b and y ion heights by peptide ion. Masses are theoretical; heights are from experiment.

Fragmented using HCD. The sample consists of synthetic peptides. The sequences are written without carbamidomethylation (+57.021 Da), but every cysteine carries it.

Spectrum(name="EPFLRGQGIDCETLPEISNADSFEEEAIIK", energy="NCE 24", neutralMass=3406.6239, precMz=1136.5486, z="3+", mz=[147.113, 227.103, 260.197, 373.281, 444.318, 573.361, 637.303, 643.356, 701.825, 752.348, 808.891, 828.436, 831.446, 885.458, 896.436, 921.938, 952.978, 978.480, 998.542, 1021.996, 1065.546, 1113.569, 1114.536, 1180.573, 1205.552, 1251.610, 1273.599, 1290.605, 1365.653, 1402.642, 1452.685, 1503.690, 1565.769, 1616.774, 1694.812, 1791.865], intensity=[0.079, 0.183, 0.107, 0.091, 0.047, 0.033, 0.050, 0.041, 0.078, 0.273, 0.364, 0.053, 0.065, 0.029, 1.000, 0.150, 0.131, 0.226, 0.086, 0.035, 0.145, 0.108, 0.151, 0.251, 0.037, 0.163, 0.032, 0.048, 0.159, 0.052, 0.399, 0.083, 0.111, 0.339, 0.040, 0.451], label=["y1", "b2", "y2", "y3", "y4", "y5", "b11^2", "b5", "b12^2", "b13^2", "b14^2", "b7", "y7", "b8", "y16^2", "b16^2", "y17^2", "b17^2", "b9", "b18^2", "y9", "b10", "b20^2", "y10", "y21^2", "y11", "b11", "y23^2", "y12", "b12", "y13", "b13", "y14", "b14", "y15", "y16"])

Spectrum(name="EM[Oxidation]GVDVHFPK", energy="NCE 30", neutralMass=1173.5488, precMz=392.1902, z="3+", mz=[147.113, 244.166, 264.650, 277.085, 314.184, 371.698, 391.234, 421.232, 449.743, 466.203, 528.293, 627.361, 742.388], intensity=[0.854, 0.928, 0.515, 0.047, 0.570, 0.455, 0.702, 0.207, 0.600, 0.243, 0.546, 0.228, 1.000], label=["y1", "y2", "y4^2", "b2", "y5^2", "y6^2", "y3", "y7^2", "y8^2", "b8^2", "y4", "y5", "y6"])

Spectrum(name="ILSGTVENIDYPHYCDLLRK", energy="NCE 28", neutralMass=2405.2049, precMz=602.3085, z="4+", mz=[147.113, 227.175, 265.195, 314.207, 416.298, 455.564, 472.277, 493.906, 529.382, 531.601, 552.785, 569.615, 601.311, 645.652, 682.843, 700.388, 727.353, 740.356, 765.048, 796.898, 801.894, 814.430, 853.920, 918.441, 967.503, 967.975, 1018.499, 1042.542, 1104.562, 1201.615], intensity=[0.048, 0.392, 0.017, 0.036, 0.014, 0.014, 0.068, 0.016, 0.050, 0.025, 0.103, 0.016, 0.506, 0.033, 0.373, 0.050, 0.090, 1.000, 0.033, 0.259, 0.045, 0.122, 0.375, 0.351, 0.050, 0.094, 0.021, 0.022, 0.024, 0.049], label=["y1", "b2", "y4^2", "b3", "y3", "y10^3", "b5", "y11^3", "y4", "y12^3", "y8^2", "y13^3", "y9^2", "y15^3", "y10^2", "b7", "y18^3", "y11^2", "y19^3", "y12^2", "b14^2", "b8", "y13^2", "y14^2", "y7", "y15^2", "y16^2", "b10", "y8", "y9"])